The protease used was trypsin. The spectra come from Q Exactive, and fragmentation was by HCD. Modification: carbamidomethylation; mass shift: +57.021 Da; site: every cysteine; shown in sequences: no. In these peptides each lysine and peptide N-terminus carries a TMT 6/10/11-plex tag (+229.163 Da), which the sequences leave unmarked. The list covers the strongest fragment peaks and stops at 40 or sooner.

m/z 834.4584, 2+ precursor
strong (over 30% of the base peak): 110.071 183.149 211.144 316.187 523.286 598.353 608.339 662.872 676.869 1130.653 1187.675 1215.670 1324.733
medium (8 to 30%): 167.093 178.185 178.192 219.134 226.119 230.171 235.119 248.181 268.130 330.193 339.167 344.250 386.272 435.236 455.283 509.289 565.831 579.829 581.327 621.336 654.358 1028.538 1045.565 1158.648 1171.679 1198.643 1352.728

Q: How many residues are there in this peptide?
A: It contains 13 residues.

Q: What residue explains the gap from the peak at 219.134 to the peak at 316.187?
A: The observed gap, 97.053, agrees with the residue mass of proline (P), 97.053.

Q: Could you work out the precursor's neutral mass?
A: The calculation (m/z − 1.00728) × 2 returns 1666.902 Da.

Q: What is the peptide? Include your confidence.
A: RPDLYGNLGHPLS
ID confidence: high

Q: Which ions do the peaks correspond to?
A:
| m/z | ion |
|---|---|
| 110.071 | immonium H |
| 183.149 | internal PL-CO |
| 211.144 | internal PL |
| 219.134 | y2 |
| 230.171 | cleaved tag |
| 235.119 | internal HP |
| 316.187 | y3 |
| 386.272 | b1 |
| 435.236 | y4-H2O |
| 523.286 | b7 2+ |
| 579.829 | b8 2+ |
| 581.327 | b3-NH3 |
| 598.353 | b3 |
| 608.339 | b9 2+ |
| 676.869 | b10 2+ |
| 1028.538 | b7-NH3 |
| 1045.565 | b7 |
| 1130.653 | a8 |
| 1158.648 | b8 |
| 1187.675 | a9 |
| 1198.643 | b9-NH3 |
| 1215.670 | b9 |
| 1324.733 | a10 |
| 1352.728 | b10 |

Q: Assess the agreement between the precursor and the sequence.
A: The calculated value is m/z 834.4570, and the resulting error is +1.7 ppm.

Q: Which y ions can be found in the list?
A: y2 and y3.